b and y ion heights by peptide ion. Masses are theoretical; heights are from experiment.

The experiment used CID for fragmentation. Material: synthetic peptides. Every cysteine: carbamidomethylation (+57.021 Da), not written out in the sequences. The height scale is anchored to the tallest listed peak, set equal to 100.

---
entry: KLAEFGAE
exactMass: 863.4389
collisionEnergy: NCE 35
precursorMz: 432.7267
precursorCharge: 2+
mz: [148.060, 219.098, 242.186, 276.119, 313.223, 359.200, 423.187, 442.266, 552.230, 589.334, 623.267, 646.356, 717.393]
int: [35.0, 7.0, 8.0, 16.0, 15.0, 11.0, 100.0, 37.0, 14.0, 27.0, 14.0, 14.0, 87.0]
assignment: ["y1", "y2", "b2", "y3", "b3", "b7^2", "y4", "b4", "y5", "b5", "y6", "b6", "b7"]

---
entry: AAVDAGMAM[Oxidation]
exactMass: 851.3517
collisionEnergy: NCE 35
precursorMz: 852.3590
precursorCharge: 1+
mz: [357.177, 368.131, 425.152, 428.214, 485.235, 496.189, 611.216, 616.276, 687.313, 710.285]
int: [6.0, 8.0, 18.0, 10.0, 7.0, 23.0, 33.0, 61.0, 100.0, 16.0]
assignment: ["b4", "y3", "y4", "b5", "b6", "y5", "y6", "b7", "b8", "y7"]

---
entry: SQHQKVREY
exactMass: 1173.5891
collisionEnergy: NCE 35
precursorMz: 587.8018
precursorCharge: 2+
mz: [216.098, 353.157, 411.727, 432.744, 467.225, 480.257, 481.215, 497.265, 544.286, 566.293, 609.310, 694.388, 708.379, 822.447, 864.480, 959.506]
int: [4.0, 12.0, 3.0, 7.0, 36.0, 100.0, 49.0, 31.0, 1.0, 27.0, 7.0, 36.0, 7.0, 41.0, 2.0, 21.0]
assignment: ["b2", "b3", "y6^2", "b7^2", "y3", "y7^2", "b4", "b8^2", "y8^2", "y4", "b5", "y5", "b6", "y6", "b7", "y7"]

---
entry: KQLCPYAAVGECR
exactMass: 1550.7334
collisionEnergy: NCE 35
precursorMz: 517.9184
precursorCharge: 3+
mz: [175.119, 185.626, 257.161, 261.110, 310.645, 314.168, 335.150, 346.163, 370.245, 381.682, 395.699, 431.218, 463.213, 464.192, 466.737, 511.740, 521.214, 530.276, 544.781, 591.755, 609.303, 620.282, 627.328, 648.297, 689.318, 691.319, 712.326, 762.356, 790.392, 861.429, 932.466, 1031.534]
int: [5.7, 1.1, 2.3, 5.7, 26.1, 1.1, 56.8, 17.0, 18.2, 15.9, 6.8, 43.2, 4.5, 34.1, 100.0, 26.1, 1.1, 64.8, 45.5, 6.8, 5.7, 39.8, 2.3, 8.0, 4.5, 27.3, 3.4, 9.1, 10.2, 11.4, 26.1, 2.3]
assignment: ["y1", "b3^2", "b2", "y4^2", "y5^2", "b5^2", "y2", "y6^2", "b3", "y7^2", "b6^2", "b7^2", "y8^2", "y3", "b8^2", "y9^2", "y4", "b4", "b10^2", "y10^2", "b11^2", "y5", "b5", "y11^2", "b12^2", "y6", "y12^2", "y7", "b6", "b7", "b8", "b9"]

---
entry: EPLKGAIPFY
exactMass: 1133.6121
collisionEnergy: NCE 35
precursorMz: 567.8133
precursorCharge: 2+
mz: [182.081, 329.150, 426.202, 454.766, 468.282, 477.276, 539.286, 667.345, 709.424, 795.440, 953.545]
int: [4.0, 3.0, 100.0, 1.0, 1.0, 4.0, 8.0, 1.0, 11.0, 1.0, 2.0]
assignment: ["y1", "y2", "y3", "y8^2", "b4", "b9^2", "y4", "y6", "b7", "y7", "b9"]

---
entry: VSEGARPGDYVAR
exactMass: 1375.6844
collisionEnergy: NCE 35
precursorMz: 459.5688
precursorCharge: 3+
mz: [187.108, 246.156, 316.150, 345.224, 373.172, 389.198, 435.209, 444.209, 467.249, 502.767, 508.288, 531.278, 595.799, 639.315, 777.389]
int: [15.0, 1.0, 2.0, 2.0, 1.0, 3.0, 1.0, 1.0, 4.0, 8.0, 2.0, 63.0, 100.0, 51.0, 1.0]
assignment: ["b2", "y2", "b3", "y3", "b4", "y7^2", "b9^2", "b5", "y8^2", "y9^2", "y4", "y10^2", "y11^2", "y12^2", "y7"]

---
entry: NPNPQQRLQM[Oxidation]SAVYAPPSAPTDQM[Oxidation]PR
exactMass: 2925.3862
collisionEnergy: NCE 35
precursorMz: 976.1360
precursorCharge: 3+
mz: [547.266, 558.261, 606.788, 642.306, 691.336, 723.838, 740.870, 763.340, 773.372, 808.891, 822.402, 835.417, 857.920, 860.393, 906.446, 931.430, 954.973, 998.489, 1018.462, 1034.007, 1115.515, 1212.568, 1254.600, 1283.605, 1328.118, 1446.668, 1480.733, 1545.737, 1643.796, 1714.833]
int: [3.0, 2.0, 42.0, 5.0, 7.0, 3.0, 13.0, 1.0, 2.0, 5.0, 17.0, 3.0, 100.0, 13.0, 8.0, 3.0, 5.0, 2.0, 3.0, 11.0, 7.0, 78.0, 1.0, 6.0, 2.0, 4.0, 1.0, 1.0, 1.0, 18.0]
assignment: ["y4", "y10^2", "y11^2", "y12^2", "b12^2", "y13^2", "b13^2", "y6", "y14^2", "y15^2", "b14^2", "b7", "b15^2", "y7", "b16^2", "y8", "b17^2", "b18^2", "y9", "b19^2", "y10", "y11", "b23^2", "y12", "b24^2", "y13", "b13", "y14", "b14", "b15"]